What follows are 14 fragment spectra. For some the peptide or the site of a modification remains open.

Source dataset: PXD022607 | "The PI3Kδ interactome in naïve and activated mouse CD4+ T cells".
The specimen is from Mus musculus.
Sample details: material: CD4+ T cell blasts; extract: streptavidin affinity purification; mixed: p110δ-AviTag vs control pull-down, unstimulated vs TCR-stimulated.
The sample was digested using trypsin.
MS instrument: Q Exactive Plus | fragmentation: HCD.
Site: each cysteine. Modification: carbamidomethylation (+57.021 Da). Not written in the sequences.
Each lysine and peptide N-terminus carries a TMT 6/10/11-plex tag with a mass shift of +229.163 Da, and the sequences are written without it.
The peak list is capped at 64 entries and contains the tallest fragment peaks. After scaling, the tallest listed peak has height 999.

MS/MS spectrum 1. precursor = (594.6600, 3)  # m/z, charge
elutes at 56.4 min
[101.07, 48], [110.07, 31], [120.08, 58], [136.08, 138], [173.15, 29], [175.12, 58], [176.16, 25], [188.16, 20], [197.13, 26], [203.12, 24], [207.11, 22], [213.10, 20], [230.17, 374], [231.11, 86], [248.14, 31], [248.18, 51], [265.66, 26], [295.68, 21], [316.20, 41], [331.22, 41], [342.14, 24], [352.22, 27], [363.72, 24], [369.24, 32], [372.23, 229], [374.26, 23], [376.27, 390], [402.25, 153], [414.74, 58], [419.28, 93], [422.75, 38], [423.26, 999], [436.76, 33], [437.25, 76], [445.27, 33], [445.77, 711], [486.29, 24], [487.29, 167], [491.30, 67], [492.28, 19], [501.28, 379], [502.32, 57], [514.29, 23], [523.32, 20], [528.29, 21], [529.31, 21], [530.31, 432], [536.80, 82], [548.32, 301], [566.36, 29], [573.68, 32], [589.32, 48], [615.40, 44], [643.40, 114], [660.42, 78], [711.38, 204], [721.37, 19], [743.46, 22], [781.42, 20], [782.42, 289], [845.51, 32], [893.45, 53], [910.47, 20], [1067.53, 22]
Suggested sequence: unknown
Neutral mass: 1780.958 Da

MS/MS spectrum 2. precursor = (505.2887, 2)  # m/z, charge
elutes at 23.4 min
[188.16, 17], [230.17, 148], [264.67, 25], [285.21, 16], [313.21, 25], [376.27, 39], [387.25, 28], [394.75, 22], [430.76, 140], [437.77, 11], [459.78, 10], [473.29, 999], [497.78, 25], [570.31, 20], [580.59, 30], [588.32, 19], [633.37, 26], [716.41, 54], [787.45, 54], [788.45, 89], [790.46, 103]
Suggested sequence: unknown
Neutral mass: 1008.563 Da

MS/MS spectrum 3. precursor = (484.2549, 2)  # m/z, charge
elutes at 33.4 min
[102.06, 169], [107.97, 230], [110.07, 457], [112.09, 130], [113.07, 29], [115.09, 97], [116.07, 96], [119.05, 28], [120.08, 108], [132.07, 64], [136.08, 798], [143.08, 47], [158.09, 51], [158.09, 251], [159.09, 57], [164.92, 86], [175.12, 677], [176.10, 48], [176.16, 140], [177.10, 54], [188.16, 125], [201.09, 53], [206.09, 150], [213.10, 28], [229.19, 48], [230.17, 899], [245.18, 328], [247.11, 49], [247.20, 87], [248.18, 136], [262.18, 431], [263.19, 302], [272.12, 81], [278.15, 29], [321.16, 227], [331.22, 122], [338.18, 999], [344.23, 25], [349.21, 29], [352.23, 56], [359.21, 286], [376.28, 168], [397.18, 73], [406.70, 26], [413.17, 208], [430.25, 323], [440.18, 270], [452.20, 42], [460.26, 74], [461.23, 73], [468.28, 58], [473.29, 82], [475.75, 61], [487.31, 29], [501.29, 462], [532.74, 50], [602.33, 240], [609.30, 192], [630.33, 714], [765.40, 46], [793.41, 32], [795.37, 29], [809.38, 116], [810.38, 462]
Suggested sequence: unknown
Neutral mass: 966.495 Da

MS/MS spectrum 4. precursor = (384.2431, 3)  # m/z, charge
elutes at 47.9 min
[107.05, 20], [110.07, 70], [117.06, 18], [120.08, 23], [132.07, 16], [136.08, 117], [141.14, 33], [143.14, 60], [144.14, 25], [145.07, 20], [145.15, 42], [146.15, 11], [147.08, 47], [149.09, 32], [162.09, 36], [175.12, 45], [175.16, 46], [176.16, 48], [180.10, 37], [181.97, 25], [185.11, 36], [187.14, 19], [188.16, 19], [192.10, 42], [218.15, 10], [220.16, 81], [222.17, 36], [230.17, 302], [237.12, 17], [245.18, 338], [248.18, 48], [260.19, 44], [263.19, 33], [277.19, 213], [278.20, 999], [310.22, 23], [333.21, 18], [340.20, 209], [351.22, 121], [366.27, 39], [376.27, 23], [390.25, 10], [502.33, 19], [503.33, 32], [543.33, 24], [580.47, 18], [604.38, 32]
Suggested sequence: unassigned
Neutral mass: 1149.707 Da

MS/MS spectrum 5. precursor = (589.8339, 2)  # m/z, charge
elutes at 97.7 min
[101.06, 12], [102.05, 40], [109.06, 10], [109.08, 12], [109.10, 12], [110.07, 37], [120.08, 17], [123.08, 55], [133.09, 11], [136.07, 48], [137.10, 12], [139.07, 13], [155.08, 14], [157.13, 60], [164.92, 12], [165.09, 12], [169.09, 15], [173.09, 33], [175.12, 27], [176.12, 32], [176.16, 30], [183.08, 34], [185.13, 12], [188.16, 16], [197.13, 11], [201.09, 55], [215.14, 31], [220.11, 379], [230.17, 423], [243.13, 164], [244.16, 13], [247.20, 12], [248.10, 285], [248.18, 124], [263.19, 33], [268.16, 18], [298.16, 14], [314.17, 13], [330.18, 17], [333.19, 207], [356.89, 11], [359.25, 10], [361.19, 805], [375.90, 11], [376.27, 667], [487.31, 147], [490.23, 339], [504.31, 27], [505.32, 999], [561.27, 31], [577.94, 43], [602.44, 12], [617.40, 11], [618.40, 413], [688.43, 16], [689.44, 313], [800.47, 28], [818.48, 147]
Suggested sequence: no reliable match
Neutral mass: 1177.653 Da

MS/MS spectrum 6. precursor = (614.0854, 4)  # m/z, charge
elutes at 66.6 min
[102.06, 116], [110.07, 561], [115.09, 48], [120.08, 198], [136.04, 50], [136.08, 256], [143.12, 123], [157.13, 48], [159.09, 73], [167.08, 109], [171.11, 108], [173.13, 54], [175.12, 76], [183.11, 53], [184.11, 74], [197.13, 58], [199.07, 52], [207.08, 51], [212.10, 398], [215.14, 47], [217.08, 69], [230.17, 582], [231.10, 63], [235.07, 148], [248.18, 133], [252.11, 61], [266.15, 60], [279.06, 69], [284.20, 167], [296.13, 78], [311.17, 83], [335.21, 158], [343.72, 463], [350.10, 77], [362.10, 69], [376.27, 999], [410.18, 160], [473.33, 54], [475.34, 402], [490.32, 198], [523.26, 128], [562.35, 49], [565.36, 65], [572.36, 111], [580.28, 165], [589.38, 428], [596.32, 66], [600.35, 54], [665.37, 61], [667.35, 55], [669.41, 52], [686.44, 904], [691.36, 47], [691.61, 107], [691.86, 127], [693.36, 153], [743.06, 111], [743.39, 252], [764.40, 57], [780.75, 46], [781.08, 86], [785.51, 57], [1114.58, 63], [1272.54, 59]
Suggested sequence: unassigned
Neutral mass: 2452.312 Da

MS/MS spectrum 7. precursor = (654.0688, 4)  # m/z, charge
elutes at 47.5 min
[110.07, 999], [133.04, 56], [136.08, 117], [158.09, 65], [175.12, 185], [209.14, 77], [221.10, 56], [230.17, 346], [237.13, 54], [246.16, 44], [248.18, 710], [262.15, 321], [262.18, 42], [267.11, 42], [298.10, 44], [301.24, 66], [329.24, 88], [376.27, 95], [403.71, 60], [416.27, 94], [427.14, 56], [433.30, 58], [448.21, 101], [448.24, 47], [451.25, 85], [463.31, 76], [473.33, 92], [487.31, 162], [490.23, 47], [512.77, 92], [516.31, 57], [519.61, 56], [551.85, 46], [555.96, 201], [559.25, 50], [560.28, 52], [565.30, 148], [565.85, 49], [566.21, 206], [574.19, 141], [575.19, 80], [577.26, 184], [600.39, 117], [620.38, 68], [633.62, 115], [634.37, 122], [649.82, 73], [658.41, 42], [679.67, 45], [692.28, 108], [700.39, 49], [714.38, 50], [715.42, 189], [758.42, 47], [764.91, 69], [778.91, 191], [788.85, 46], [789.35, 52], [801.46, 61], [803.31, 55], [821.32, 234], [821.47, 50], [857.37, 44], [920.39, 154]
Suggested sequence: unknown
Neutral mass: 2612.246 Da

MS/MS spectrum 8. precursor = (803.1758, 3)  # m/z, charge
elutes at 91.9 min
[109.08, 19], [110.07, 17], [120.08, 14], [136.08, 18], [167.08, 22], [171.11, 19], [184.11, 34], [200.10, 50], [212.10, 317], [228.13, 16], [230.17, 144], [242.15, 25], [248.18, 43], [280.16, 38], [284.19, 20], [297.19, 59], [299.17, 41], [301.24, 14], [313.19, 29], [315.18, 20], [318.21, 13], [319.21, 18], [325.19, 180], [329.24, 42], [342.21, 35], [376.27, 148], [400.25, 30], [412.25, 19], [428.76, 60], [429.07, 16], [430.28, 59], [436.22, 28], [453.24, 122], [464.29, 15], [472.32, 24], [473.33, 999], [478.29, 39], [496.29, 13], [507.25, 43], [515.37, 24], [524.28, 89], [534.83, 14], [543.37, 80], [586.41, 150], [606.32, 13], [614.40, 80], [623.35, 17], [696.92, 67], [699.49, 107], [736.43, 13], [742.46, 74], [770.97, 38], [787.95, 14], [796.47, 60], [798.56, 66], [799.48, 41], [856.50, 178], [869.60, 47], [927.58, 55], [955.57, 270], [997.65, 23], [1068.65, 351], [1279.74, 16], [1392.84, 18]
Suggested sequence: none found
Neutral mass: 2406.506 Da

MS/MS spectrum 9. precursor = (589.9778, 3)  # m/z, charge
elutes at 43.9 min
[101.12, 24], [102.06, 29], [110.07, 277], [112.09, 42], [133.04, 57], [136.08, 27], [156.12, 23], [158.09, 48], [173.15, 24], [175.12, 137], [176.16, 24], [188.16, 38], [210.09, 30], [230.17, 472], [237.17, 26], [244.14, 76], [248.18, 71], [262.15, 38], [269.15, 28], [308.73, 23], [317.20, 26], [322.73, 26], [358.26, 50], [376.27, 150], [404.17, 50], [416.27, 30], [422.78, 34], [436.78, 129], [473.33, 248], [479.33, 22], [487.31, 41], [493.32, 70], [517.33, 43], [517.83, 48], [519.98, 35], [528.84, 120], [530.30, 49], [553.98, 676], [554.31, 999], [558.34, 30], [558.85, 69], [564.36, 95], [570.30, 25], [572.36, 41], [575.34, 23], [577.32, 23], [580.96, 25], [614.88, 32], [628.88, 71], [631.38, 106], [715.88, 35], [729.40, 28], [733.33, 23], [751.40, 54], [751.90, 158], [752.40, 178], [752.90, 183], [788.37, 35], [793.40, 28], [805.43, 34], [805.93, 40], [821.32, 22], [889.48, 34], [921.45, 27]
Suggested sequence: none found
Neutral mass: 1766.912 Da

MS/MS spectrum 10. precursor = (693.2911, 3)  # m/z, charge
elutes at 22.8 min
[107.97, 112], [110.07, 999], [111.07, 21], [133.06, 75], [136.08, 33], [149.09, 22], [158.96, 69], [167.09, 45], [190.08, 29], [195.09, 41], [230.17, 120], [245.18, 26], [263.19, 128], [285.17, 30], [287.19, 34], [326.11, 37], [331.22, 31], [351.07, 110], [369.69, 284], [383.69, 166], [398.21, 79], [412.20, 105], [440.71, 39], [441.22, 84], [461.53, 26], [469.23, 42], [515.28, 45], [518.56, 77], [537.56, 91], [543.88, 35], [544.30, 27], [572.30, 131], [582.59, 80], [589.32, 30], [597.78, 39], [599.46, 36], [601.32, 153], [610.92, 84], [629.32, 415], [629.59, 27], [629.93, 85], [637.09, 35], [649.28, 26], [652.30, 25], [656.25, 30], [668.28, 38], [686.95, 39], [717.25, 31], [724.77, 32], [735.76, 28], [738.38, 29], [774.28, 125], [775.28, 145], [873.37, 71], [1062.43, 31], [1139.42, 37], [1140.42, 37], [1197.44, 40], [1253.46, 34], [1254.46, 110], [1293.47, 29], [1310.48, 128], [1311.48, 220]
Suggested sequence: unknown
Neutral mass: 2076.851 Da

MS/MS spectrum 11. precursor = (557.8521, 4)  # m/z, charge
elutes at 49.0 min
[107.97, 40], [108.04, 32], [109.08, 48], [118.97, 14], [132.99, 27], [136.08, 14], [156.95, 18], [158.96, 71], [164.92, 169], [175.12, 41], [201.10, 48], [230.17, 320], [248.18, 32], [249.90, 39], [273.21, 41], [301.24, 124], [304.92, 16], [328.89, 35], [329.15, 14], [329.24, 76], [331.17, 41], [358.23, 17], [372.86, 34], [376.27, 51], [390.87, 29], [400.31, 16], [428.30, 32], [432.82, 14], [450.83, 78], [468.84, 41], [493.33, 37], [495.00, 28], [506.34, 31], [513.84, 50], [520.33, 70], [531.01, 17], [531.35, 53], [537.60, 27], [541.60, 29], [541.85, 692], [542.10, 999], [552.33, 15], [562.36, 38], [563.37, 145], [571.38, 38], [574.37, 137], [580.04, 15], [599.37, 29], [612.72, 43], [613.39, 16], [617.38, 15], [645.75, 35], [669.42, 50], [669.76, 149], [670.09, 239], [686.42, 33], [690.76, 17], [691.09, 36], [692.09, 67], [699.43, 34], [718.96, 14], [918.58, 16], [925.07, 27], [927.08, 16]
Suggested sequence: VVGNM(+15.99)KPPKPTK, probability 80%
Neutral mass: 2227.379 Da
Labelled peaks:
y(1): 376.27
y(3): 574.37
y(6)²⁺: 563.37
y(7)³⁺: 495.00
b(1): 329.24
b(2): 428.30
b(4): 599.37
b(6)²⁺: 552.33
y(5)-NH3²⁺: 506.34
a(1): 301.24
a(2): 400.31
a(4): 571.38
precursor-CH4SO⁴⁺: 541.85
tag ion: 230.17
precursor-CH4SO⁴⁺ iso1: 542.10

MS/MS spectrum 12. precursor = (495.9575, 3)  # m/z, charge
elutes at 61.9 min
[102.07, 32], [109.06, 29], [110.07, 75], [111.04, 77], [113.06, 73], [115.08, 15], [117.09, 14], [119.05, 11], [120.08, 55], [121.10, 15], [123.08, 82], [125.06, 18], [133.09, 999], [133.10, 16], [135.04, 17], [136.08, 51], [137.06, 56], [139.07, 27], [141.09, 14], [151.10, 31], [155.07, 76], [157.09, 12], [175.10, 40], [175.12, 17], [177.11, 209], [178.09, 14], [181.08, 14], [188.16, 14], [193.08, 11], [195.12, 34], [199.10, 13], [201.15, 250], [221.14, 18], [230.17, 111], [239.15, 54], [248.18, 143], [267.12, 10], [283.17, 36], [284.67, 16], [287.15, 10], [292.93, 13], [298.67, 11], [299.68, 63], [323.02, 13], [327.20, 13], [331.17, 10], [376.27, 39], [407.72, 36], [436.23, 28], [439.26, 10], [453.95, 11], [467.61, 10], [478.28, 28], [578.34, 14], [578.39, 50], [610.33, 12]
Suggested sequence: unassigned
Neutral mass: 1484.851 Da

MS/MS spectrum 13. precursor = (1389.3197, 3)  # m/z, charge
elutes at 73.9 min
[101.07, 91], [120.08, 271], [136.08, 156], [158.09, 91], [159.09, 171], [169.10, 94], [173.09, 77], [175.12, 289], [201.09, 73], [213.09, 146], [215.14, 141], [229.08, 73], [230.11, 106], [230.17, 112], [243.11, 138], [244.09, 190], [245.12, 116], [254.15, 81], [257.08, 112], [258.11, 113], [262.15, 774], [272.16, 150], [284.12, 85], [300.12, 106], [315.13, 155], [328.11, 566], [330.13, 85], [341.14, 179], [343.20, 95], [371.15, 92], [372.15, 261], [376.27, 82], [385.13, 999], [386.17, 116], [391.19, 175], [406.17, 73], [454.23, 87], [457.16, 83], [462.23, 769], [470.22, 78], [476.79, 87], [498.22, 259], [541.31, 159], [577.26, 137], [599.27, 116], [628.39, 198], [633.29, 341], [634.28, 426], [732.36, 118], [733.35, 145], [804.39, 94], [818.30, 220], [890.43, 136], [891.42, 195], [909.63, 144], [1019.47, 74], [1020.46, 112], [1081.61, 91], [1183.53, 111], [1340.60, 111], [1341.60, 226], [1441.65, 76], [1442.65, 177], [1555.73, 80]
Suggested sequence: no reliable match
Neutral mass: 4164.937 Da

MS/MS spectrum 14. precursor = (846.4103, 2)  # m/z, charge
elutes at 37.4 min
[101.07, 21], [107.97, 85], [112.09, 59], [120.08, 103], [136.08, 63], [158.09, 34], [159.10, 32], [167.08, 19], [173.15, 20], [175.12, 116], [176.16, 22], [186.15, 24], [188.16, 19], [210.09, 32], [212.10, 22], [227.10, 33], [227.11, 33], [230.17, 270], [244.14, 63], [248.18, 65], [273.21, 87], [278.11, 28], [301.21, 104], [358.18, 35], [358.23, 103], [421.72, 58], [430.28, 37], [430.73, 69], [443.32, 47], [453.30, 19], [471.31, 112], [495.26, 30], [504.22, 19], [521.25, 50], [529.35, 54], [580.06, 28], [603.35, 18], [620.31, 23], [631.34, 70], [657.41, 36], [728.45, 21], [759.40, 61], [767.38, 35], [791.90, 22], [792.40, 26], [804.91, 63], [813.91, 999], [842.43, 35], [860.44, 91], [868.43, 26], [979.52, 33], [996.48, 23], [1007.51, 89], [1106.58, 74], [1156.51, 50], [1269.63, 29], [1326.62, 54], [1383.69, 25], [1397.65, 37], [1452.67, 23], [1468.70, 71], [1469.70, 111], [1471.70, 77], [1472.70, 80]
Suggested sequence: unassigned
Neutral mass: 1690.806 Da